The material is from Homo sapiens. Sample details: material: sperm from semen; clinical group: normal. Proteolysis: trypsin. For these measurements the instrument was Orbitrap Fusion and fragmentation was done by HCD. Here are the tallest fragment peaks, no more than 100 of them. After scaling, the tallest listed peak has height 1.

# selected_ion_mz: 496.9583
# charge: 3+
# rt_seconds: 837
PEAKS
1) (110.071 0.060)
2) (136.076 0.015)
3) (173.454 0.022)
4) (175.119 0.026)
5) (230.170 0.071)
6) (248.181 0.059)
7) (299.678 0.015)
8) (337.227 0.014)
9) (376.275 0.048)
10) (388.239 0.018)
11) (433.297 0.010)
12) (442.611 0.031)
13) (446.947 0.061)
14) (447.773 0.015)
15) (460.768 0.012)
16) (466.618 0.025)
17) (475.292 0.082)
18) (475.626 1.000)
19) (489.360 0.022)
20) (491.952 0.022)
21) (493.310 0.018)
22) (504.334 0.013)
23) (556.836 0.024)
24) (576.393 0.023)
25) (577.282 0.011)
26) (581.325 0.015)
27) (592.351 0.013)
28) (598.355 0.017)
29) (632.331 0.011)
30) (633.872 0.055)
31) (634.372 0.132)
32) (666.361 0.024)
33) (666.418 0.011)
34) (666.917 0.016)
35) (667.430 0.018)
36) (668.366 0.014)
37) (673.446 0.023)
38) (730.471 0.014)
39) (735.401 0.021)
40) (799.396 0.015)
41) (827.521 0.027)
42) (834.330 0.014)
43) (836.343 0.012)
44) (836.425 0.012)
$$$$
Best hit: [+229.1629]-M[+15.9949]ERPGPSLK[+229.1629]
P(correct): 90%
PTMs: a TMT 6/10/11-plex tag on the N-terminus, oxidation on M1 and a TMT 6/10/11-plex tag on K9; Formula: C59[13C]8H115N15[15N]2O18S; Calculated mass: 1487.8536 Da; Explained intensity: 60%; Bond coverage: 7 of 8; Protein: Inositol-3-phosphate synthase 1 (ISYNA1, Q9NPH2); Residues: 508-516; Organism: Homo sapiens; Order taken from the database: E2-R3
Identified fragments:
- intact tag, 230.170
- y4²⁺, 337.227
- y1, 376.275
- prec-CH4SO³⁺, 475.626
- y2, 489.360
- y8²⁺, 556.836
- y3, 576.393
- b3-CH4SO, 598.355
- y4, 673.446
- y5, 730.471
- b5-NH3, 799.396
- y6, 827.521